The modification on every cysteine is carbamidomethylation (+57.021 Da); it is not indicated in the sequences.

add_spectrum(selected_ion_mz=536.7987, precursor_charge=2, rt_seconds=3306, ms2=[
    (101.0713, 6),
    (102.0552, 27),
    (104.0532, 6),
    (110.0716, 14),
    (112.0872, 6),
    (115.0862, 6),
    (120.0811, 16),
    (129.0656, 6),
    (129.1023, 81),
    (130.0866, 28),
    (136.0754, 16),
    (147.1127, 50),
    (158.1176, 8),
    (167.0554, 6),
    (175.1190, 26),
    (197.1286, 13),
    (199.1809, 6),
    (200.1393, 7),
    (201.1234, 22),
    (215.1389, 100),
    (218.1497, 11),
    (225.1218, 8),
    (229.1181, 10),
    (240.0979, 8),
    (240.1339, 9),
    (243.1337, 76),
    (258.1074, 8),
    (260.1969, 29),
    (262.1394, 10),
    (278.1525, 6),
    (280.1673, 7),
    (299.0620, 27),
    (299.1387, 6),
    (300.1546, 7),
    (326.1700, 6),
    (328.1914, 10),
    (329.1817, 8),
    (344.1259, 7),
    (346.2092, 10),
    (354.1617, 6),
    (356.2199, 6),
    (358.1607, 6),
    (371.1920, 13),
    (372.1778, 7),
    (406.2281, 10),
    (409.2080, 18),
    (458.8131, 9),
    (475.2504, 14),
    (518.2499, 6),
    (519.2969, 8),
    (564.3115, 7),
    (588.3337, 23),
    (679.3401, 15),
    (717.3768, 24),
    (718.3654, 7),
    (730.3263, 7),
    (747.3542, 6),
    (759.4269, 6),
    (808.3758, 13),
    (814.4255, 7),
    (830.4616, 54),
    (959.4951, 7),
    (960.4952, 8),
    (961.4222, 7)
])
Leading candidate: LELELEQAK
Reliability: confident
PTMs: none; Chemical formula: C47H81N11O17; Calculated mass: 1071.5812 Da; Error: +1.5 ppm; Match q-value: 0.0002; Protein: Pre-mRNA cleavage complex 2 protein Pcf11 (PCF11, O94913); Residues the ladder does not order: none
Marked peaks: y1+ +K (147.1127) | y2+ +A (218.1497) | y3+ +Q (346.2092) | y4+ +E (475.2504) | y5+ +L (588.3337) | y6+ +E (717.3768) | y7+ +L (830.4616) | y8+ +E (959.4951) | b2+ +LE (243.1337) | b3+ +L (356.2199) | y1-H2O+ (129.1023) | y1-NH3+ (130.0866) | y2-H2O+ (200.1393) | y2-NH3+ (201.1234) | y3-NH3+ (329.1817) | b2-H2O+ (225.1218) | a2+ (215.1389) | int(EQ-H2O) (240.0979) | int(EQ) (258.1074) | int(LEQ) (371.1920) | int(ELE) (372.1778) | immonium Q (101.0713) | immonium E (102.0552) | y8+ 13C (960.4952)

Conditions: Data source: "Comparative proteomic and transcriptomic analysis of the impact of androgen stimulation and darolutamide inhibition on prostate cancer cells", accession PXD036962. The sample under study is from Homo sapiens. The sample: strain: VCaP; material: prostate cancer cell line. Enzyme: trypsin. Which instrument and fragmentation? Q Exactive Plus and HCD.